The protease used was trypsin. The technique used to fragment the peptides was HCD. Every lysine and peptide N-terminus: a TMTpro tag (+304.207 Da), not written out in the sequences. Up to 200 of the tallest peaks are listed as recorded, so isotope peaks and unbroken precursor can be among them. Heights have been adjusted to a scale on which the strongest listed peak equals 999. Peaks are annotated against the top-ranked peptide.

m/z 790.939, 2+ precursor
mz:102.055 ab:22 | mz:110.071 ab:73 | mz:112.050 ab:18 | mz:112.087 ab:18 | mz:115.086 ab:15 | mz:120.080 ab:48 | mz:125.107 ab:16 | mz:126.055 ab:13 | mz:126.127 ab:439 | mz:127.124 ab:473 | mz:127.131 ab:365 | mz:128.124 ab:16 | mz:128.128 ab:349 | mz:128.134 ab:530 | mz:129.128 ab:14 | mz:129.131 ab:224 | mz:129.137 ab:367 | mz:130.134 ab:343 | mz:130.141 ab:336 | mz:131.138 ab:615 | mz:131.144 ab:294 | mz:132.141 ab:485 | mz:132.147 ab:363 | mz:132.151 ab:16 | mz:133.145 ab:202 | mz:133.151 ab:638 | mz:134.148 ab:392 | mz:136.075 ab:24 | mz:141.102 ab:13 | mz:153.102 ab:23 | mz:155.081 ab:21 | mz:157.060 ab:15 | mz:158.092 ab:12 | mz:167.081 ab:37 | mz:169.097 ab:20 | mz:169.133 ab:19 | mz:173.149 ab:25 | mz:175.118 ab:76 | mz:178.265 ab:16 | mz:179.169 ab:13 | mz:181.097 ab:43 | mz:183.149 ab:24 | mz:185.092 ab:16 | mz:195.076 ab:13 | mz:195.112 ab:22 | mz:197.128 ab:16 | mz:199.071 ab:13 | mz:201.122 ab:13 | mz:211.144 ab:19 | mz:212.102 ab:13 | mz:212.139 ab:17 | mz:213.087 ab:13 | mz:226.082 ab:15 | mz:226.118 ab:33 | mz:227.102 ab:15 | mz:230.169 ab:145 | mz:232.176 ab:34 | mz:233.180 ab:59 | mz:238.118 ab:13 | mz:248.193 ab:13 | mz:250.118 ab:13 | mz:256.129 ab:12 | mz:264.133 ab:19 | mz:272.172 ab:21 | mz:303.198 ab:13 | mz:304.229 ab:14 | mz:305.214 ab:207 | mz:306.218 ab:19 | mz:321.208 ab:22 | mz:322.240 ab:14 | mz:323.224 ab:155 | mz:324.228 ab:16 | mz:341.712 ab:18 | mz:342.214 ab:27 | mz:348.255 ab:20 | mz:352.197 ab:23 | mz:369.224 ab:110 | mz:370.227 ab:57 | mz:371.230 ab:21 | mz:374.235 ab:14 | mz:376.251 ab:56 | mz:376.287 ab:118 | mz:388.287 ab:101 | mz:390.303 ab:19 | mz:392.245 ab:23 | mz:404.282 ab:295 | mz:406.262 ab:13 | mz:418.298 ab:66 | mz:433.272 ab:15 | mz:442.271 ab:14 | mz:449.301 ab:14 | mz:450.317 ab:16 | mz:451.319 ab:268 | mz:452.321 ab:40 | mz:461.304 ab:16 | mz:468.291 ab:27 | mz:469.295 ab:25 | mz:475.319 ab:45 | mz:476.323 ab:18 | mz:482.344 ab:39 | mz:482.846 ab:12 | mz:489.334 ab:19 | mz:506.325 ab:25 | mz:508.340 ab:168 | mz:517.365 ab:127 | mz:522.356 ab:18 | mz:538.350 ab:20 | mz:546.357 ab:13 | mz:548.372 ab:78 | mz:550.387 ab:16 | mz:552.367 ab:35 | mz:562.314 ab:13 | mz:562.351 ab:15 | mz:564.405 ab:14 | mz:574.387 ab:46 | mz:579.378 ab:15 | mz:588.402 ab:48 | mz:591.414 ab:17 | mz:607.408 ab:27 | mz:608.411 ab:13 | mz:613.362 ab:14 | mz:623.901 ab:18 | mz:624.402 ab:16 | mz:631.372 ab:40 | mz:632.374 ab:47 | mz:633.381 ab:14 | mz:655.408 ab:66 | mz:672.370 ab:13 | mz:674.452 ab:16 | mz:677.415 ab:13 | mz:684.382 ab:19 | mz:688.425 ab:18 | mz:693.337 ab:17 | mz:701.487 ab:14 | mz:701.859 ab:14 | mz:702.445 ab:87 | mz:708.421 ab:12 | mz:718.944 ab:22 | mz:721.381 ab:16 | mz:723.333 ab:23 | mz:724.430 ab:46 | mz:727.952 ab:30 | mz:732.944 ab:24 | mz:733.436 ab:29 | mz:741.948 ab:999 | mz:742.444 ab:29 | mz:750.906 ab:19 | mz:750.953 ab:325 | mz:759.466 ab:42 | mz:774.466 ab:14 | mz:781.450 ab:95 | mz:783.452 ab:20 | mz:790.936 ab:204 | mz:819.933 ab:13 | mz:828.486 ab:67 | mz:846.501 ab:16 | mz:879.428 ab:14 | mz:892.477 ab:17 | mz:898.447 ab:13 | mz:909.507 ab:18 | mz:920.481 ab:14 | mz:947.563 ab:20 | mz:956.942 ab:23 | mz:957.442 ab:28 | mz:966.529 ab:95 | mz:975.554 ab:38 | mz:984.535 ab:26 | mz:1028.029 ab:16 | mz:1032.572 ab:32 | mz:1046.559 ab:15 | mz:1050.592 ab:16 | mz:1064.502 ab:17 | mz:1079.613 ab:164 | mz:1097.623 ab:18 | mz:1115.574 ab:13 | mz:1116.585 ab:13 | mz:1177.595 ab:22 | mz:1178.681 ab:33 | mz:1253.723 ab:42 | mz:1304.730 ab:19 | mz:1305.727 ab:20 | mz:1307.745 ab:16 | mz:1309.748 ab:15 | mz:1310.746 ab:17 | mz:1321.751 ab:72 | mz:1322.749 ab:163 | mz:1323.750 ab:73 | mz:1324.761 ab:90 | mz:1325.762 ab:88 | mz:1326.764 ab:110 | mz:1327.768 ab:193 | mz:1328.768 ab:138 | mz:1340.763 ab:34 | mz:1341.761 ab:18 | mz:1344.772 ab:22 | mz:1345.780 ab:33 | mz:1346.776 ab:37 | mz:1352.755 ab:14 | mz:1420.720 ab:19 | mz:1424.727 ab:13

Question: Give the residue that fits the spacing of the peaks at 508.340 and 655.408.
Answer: The peaks are 147.068 apart, matching phenylalanine (F) with residue mass 147.068.

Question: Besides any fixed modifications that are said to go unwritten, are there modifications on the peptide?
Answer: Yes - phosphorylation on S6.

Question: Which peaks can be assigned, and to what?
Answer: imm(F) (120.08), reporter (126.13), reporter (127.12), reporter (127.13), reporter (128.12), reporter (128.13), reporter (128.13), reporter (129.13), reporter (129.13), reporter (129.14), reporter (130.13), reporter (130.14), reporter (131.14), reporter (131.14), reporter (132.14), reporter (132.15), reporter (132.15), reporter (133.15), reporter (133.15), reporter (134.15), cleaved tag (305.21), cleaved tag+i (306.22), a1 (376.29), b1 (404.28), y1 (451.32), y1+i (452.32), y2 (508.34), b2 (517.37), b3 (574.39), y3 (655.41), a4 (674.45), b4 (702.45), y4-98 (724.43), parent-98^2 (741.95), parent-98^2+i (742.44), b5 (759.47), y5-98 (781.45), parent^2 (790.94), b6-98 (828.49), y5 (879.43), y6-98 (909.51), y7-98 (966.53), b7-98 (975.55), b8-98 (1032.57), y7 (1064.50), y8-98 (1079.61), y8 (1177.60)

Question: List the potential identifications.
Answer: VLGQGS(ph)FGK
ID confidence: very high

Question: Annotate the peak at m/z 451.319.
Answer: m/z 451.319 is assigned as y1, that is, the last residue (K), charge 1+.

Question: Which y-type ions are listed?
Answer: y1, y2, y3, y5, y7 and y8.

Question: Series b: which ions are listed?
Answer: b1, b2, b3, b4 and b5.